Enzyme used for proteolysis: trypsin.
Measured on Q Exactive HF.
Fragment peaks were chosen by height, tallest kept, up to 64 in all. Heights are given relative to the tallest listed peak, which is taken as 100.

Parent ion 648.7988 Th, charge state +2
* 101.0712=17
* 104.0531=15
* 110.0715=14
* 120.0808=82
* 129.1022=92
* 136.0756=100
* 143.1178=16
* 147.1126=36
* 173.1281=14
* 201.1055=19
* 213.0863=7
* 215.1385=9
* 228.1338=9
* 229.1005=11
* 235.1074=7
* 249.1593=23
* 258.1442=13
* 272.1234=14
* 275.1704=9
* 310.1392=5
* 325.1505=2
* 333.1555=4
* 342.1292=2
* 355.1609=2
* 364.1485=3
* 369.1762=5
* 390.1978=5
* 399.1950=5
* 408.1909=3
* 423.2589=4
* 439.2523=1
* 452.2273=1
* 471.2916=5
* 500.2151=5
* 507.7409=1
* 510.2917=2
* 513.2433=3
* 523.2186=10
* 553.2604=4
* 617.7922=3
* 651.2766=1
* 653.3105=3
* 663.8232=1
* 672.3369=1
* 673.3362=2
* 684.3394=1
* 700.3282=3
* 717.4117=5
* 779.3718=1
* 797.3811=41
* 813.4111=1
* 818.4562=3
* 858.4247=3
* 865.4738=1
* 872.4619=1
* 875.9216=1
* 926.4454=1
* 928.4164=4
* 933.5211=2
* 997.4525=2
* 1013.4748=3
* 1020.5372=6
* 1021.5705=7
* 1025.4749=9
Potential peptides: {"VGDPMPFYDQK": 0.99}
PTMs: none | Formula: C59H85N13O18S | Monoisotopic mass: 1295.5856 Da | Precursor error: -2.0 ppm | Measured neutral mass: 1295.583 Da
Ions assigned:
* 101.0712=17 <immonium Q>
* 104.0531=15 <immonium M>
* 110.0715=14 <unassigned>
* 120.0808=82 <immonium F>
* 129.1022=92 <a2>
* 136.0756=100 <immonium Y>
* 143.1178=16 <unassigned>
* 147.1126=36 <y1>
* 173.1281=14 <unassigned>
* 201.1055=19 <int(PM-28)>
* 213.0863=7 <int(DP)>
* 215.1385=9 <unassigned>
* 228.1338=9 <unassigned>
* 229.1005=11 <int(PM)>
* 235.1074=7 <unassigned>
* 249.1593=23 <unassigned>
* 258.1442=13 <y2-17>
* 272.1234=14 <b3>
* 275.1704=9 <y2>
* 310.1392=5 <unassigned>
* 325.1505=2 <unassigned>
* 333.1555=4 <unassigned>
* 342.1292=2 <unassigned>
* 355.1609=2 <unassigned>
* 364.1485=3 <unassigned>
* 369.1762=5 <b4>
* 390.1978=5 <y3>
* 399.1950=5 <y6^2>
* 408.1909=3 <int(PFY)>
* 423.2589=4 <unassigned>
* 439.2523=1 <unassigned>
* 452.2273=1 <unassigned>
* 471.2916=5 <unassigned>
* 500.2151=5 <b5>
* 507.7409=1 <unassigned>
* 510.2917=2 <unassigned>
* 513.2433=3 <y8^2>
* 523.2186=10 <int(PFYD)>
* 553.2604=4 <y4>
* 617.7922=3 <unassigned>
* 651.2766=1 <int(PFYDQ)>
* 653.3105=3 <unassigned>
* 663.8232=1 <unassigned>
* 672.3369=1 <unassigned>
* 673.3362=2 <unassigned>
* 684.3394=1 <unassigned>
* 700.3282=3 <y5>
* 717.4117=5 <unassigned>
* 779.3718=1 <y6-18>
* 797.3811=41 <y6>
* 813.4111=1 <unassigned>
* 818.4562=3 <unassigned>
* 858.4247=3 <unassigned>
* 865.4738=1 <unassigned>
* 872.4619=1 <unassigned>
* 875.9216=1 <unassigned>
* 926.4454=1 <unassigned>
* 928.4164=4 <y7>
* 933.5211=2 <unassigned>
* 997.4525=2 <unassigned>
* 1013.4748=3 <unassigned>
* 1020.5372=6 <unassigned>
* 1021.5705=7 <unassigned>
* 1025.4749=9 <y8>